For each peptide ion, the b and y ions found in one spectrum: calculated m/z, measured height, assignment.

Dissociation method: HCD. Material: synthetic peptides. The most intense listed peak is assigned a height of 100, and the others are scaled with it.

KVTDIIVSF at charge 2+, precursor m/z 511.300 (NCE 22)
166.086/38(y1) 253.118/100(y2) 329.218/1(b3)
335.710/4(b6^2) 352.187/12(y3) 385.245/10(b7^2)
428.761/12(b8^2) 444.245/2(b4) 465.271/4(y4)
557.329/15(b5) 670.413/42(b6) 769.482/94(b7)
856.514/30(b8)

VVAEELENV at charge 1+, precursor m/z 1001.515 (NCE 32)
118.086/5(y1) 199.144/75(b2) 232.129/33(y2)
270.181/64(b3) 361.172/10(y3) 399.224/76(b4)
474.256/6(y4) 528.266/100(b5) 603.298/3(y5)
641.350/45(b6) 732.341/2(y6) 770.393/18(b7)
884.436/6(b8)

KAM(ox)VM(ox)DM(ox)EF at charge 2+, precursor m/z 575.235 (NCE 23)
166.086/52(y1) 200.139/3(b2) 295.129/14(y2)
347.175/15(b3) 354.656/5(b6^2) 428.174/40(b7^2)
442.164/5(y3) 446.243/18(b4) 492.695/100(b8^2)
557.191/10(y4) 593.279/22(b5) 704.227/10(y5)
708.305/19(b6) 803.295/8(y6) 855.341/46(b7)
950.330/2(y7) 984.383/78(b8)

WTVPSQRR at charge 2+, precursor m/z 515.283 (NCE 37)
175.119/90(y1) 288.134/58(b2) 322.185/97(y5^2)
331.220/3(y2) 371.720/31(y6^2) 422.243/19(y7^2)
428.227/1(b7^2) 484.255/6(b4) 546.311/9(y4)
643.363/100(y5) 742.432/23(y6) 843.480/19(y7)
855.447/10(b7)

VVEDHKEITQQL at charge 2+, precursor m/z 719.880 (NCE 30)
132.102/10(y1) 199.144/100(b2) 260.160/92(y2)
328.187/13(b3) 388.219/14(y3) 419.209/4(b7^2)
443.214/14(b4) 489.267/19(y4) 498.777/9(y8^2)
526.275/15(b9^2) 556.291/13(y9^2) 580.273/33(b5)
590.304/48(b10^2) 620.812/30(y10^2) 654.333/71(b11^2)
670.346/24(y11^2) 708.367/30(b6) 837.410/44(b7)
859.488/18(y7) 950.494/73(b8) 996.547/22(y8)
1051.542/37(b9) 1111.574/14(y9) 1179.600/60(b10)
1240.617/29(y10)

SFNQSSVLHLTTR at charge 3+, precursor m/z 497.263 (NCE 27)
175.119/2(y1) 235.108/24(b2) 276.167/3(y2)
314.182/7(y5^2) 349.151/3(b3) 370.724/8(y6^2)
377.214/10(y3) 420.259/6(y7^2) 463.775/13(y8^2)
477.209/2(b4) 490.298/15(y4) 507.291/45(y9^2)
571.320/19(y10^2) 627.357/25(y5) 628.341/100(y11^2)
701.875/3(y12^2) 740.441/18(y6) 839.510/6(y7)
926.542/10(y8) 1013.574/18(y9)

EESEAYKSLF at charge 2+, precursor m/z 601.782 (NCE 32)
166.086/100(y1) 259.092/38(b2) 279.170/10(y2)
346.124/7(b3) 366.202/3(y3) 475.167/3(b4)
494.297/50(y4) 546.204/5(b5) 657.361/35(y5)
709.268/3(b6) 728.398/35(y6) 857.440/7(y7)
924.395/12(b8) 944.472/20(y8) 1037.479/3(b9)

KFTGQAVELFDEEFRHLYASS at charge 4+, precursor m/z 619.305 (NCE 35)
106.050/16(y1) 193.082/17(y2) 264.119/3(y3)
276.171/4(b2) 281.653/10(b5^2) 317.171/9(b6^2)
366.706/2(b7^2) 377.218/5(b3) 417.217/3(y7^2)
427.182/5(y4) 434.240/5(b4) 540.266/2(y5)
555.272/1(y9^2) 562.298/41(b5) 633.336/100(b6)
645.651/3(b16^3) 677.307/14(y11^2) 683.338/2(b12^2)
732.404/18(b7) 750.841/20(y12^2) 790.390/3(b20^3)
807.383/18(y13^2) 833.426/7(y7) 861.446/18(b8)
871.905/20(y14^2) 899.444/3(b15^2) 921.439/3(y15^2)
967.973/5(b16^2) 974.531/4(b9) 980.495/7(y8)
1109.537/5(y9) 1238.580/5(y10) 1353.607/5(y11)
1500.675/2(y12)

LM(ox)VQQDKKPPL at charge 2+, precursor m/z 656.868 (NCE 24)
132.102/5(y1) 229.155/25(y2) 261.127/16(b2)
326.207/100(y3) 360.195/5(b3) 454.302/16(y4)
488.254/3(b4) 526.809/14(y9^2) 542.795/13(b9^2)
582.397/10(y5) 591.321/15(b10^2) 600.326/17(y10^2)
697.424/5(y6) 731.339/10(b6) 825.483/5(y7)
953.541/6(y8) 987.529/53(b8) 1052.610/4(y9)

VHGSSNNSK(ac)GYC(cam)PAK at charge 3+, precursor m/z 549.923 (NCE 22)
147.113/4(y1) 237.135/5(b2) 315.203/19(y3)
319.652/1(y5^2) 348.163/4(y6^2) 348.657/9(b7^2)
392.173/13(b8^2) 433.215/13(y7^2) 468.220/23(b5)
475.233/12(y4) 476.731/21(y8^2) 477.225/19(b9^2)
505.736/5(b10^2) 533.753/5(y9^2) 582.263/10(b6)
587.268/4(b11^2) 638.297/10(y5) 667.283/6(b12^2)
695.318/100(y6) 696.306/48(b7) 706.317/3(y13^2)
751.328/3(b14^2) 783.338/16(b8) 865.424/27(y7)
952.456/7(y8) 953.444/5(b9) 1010.465/2(b10)
1173.528/1(b11)

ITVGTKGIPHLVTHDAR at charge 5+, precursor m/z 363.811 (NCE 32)
175.119/16(y1) 215.139/3(b2) 246.156/100(y2)
249.625/12(y4^2) 300.148/13(y5^2) 316.839/5(y8^3)
349.189/8(y9^3) 349.683/4(y6^2) 361.183/23(y3)
406.225/9(y7^2) 448.590/3(y12^3) 474.754/19(y8^2)
498.242/14(y4) 501.279/3(y14^3) 502.798/1(b10^2)
523.281/31(y9^2) 599.290/46(y5) 608.333/5(y11^2)
657.393/3(b7) 672.381/4(y12^2) 698.358/50(y6)
811.442/35(y7) 948.501/5(y8) 1045.554/7(y9)